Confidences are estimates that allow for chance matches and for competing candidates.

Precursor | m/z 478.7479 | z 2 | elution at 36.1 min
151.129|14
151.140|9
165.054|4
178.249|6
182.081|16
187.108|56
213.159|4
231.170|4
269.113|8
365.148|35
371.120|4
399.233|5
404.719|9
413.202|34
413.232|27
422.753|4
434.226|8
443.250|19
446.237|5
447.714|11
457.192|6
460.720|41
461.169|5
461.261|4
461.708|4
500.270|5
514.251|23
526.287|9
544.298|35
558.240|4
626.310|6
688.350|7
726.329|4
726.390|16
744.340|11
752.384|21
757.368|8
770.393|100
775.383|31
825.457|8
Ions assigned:
ion	m/z
y2 +PA	187.11
y4 +PE	413.20
y5 +T	514.25
y7 +TE	744.34
b2 +IV	213.16
b4 +TE	443.25
b5 +T	544.30
b7 +PE	770.39
y7-18	726.33
b5-18	526.29
b7-18	752.38
internal ETPE	457.19
Sequences that fit:
  IVTETPEPA: 90%
Precursor mass error: -5.2 ppm | Protein: Protein CDV3 homolog (CDV3, Q9UKY7) | Protein positions: 155-163 | Organism: Homo sapiens | Residues the ladder does not order: I1-V2, T3-E4, P6-E7, P8-A9

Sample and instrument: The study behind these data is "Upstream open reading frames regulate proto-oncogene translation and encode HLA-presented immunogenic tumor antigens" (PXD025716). Species: Homo sapiens. Sample conditions: material: CD34-enriched hematopoietic progenitor cells from mobilized blood; clinical group: benign (no hematological malignancy); extract: HLA class I peptides (W6/32 immunoaffinity); method: nano-LC-MS/MS, Orbitrap Fusion Lumos, CID, positive. Measurement was carried out with no protease digestion. Fragmented using CID.